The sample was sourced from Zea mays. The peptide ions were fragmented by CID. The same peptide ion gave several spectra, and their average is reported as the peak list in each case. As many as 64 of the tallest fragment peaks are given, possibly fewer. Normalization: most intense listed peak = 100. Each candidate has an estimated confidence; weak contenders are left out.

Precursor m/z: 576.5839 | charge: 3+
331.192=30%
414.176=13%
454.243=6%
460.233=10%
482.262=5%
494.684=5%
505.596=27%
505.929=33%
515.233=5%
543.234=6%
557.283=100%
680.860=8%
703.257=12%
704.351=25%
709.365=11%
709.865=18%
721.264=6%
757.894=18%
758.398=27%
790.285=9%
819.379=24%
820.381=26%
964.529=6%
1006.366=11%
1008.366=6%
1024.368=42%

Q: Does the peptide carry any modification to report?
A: Yes. Reportable: carbamidomethylation on C5.

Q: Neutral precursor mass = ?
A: Neutral mass: 1726.730 Da; formula: (m/z − 1.00728) × 3.

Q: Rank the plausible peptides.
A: EFHFC(cam)STDFPEPSK
How sure: very strong

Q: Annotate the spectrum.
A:
- y(3), 331.192
- y(4), 460.233
- y(5), 557.283
- b(5)-H2O, 703.257
- y(6), 704.351
- b(5), 721.264
- b(6)-H2O, 790.285
- y(7), 819.379
- b(8)-H2O, 1006.366
- b(8), 1024.368

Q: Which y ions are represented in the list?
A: y3, y4, y5, y6 and y7.

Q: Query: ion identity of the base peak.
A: The peak at m/z 557.283 is assigned to y(5), which represents the last 5 residues (PEPSK), charge 1+.